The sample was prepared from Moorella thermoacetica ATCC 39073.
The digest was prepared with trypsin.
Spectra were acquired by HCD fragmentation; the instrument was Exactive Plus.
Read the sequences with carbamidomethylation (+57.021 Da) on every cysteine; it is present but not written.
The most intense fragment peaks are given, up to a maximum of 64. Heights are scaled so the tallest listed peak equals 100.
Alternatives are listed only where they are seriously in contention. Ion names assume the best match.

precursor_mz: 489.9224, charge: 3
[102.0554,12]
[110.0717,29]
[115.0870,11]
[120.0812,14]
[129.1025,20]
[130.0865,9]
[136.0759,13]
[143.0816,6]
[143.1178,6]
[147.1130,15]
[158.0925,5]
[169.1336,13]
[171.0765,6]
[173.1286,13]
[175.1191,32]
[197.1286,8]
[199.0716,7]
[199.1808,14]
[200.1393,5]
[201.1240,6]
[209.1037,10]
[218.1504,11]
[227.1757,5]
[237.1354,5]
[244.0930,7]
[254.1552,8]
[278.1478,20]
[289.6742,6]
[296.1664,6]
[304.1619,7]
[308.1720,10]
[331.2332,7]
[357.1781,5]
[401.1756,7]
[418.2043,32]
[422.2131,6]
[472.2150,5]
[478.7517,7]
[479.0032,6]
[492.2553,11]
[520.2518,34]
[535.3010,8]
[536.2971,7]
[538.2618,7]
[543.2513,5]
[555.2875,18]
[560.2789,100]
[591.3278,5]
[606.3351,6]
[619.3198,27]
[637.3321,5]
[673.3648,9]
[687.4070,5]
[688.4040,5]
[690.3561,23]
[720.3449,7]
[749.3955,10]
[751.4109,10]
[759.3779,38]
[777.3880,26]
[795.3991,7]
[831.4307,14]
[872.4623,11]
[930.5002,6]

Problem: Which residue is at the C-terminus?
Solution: Arginine, symbol R.

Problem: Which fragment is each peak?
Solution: 102.06 = a1+; 110.07 = imm. H; 115.09 = AA-CO internal; 143.08 = AA internal; 158.09 = y1-NH3+; 173.13 = SI-CO internal; 175.12 = y1+; 199.07 = b2-H2O+; 201.12 = SI internal; 209.10 = AH internal; 237.14 = HV internal; 244.09 = NE internal; 304.16 = y2+; 308.17 = AHV internal; 401.18 = y3-NH3+; 418.20 = y3+; 472.22 = y4-NH3+; 520.25 = b5-H2O+; 538.26 = b5+; 543.25 = y5-NH3+; 560.28 = y5+; 619.32 = b6-H2O+; 637.33 = b6+; 673.36 = y6+; 690.36 = b7-H2O+; 777.39 = b8-H2O+; 795.40 = b8+; 831.43 = y8+; 930.50 = y9+

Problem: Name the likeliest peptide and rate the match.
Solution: ESIAHVASIAANER
Confidence: 99%

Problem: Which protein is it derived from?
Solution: Chaperonin GroEL 1 (groEL1, Q2RL13), residues 142 to 155 (other genes whose proteins hold it: 2).

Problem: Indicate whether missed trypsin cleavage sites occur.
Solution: Count: 0.

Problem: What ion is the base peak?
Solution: m/z 560.2789 corresponds to y5+, i.e. the last 5 residues (AANER), charge 1+.

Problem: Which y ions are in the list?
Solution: y1, y2, y3, y5, y6, y8 and y9.